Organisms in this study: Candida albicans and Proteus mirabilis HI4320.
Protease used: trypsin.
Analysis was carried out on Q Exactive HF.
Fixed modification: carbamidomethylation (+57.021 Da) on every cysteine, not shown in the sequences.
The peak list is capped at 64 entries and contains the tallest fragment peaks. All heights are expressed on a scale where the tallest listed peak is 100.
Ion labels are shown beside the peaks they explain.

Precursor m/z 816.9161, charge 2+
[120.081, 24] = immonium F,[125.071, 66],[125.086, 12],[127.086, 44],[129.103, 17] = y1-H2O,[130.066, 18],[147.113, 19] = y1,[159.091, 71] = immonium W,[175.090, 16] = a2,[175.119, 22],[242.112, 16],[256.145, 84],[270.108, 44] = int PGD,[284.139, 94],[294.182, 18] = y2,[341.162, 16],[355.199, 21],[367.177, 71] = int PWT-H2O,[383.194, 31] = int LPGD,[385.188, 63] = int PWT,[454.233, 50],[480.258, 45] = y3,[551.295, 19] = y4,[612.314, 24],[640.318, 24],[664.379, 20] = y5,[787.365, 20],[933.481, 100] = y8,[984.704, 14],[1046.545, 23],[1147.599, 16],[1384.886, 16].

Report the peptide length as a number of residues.
The peptide has 14 residues.

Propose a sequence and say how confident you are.
AMPWTLPGDLAWFK
ID confidence: 0.99

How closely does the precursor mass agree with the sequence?
The error is +0.4 ppm relative to the theoretical m/z of 816.9158.

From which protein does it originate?
Dihydrofolate reductase (folA, B4F2I5, Proteus mirabilis), residues 20 to 33.